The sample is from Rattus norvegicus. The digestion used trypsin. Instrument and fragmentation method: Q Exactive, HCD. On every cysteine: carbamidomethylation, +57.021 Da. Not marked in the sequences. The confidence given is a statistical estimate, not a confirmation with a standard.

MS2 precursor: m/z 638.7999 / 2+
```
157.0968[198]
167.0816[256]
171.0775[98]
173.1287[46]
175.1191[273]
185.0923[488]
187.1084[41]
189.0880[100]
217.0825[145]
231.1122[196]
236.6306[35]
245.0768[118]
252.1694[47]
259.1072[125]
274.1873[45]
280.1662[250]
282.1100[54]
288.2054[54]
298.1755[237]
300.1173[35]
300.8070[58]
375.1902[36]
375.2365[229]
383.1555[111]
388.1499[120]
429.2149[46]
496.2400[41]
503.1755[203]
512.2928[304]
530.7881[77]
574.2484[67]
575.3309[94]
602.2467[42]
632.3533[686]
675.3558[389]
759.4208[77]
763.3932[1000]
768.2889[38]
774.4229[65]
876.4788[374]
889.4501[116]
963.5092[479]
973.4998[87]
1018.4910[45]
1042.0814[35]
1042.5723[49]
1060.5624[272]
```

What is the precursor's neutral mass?
The value is 1275.585 Da, the product of (m/z − 1.00728) and 2.

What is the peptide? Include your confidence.
1) [Gln->pyro-Glu]-QFEDVYHSLR - near certain, 99%

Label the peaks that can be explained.
175.1191 -> y1+; 288.2054 -> y2+; 375.2365 -> y3+; 512.2928 -> y4+; 675.3558 -> y5+; 774.4229 -> y6+; 889.4501 -> y7+; 1018.4910 -> y8+; 259.1072 -> b2+; 388.1499 -> b3+; 503.1755 -> b4+; 602.2467 -> b5+; 231.1122 -> a2+; 574.2484 -> a5+
Probable second peptide in the scan: TDPSIMGGMIVR (2+, m/z 638.82): 217.0825 -> b2+; 274.1873 -> y2+; 575.3309 -> y5+; 632.3533 -> y6+; 763.3932 -> y7+; 876.4788 -> y8+; 963.5092 -> y9+; 1060.5624 -> y10+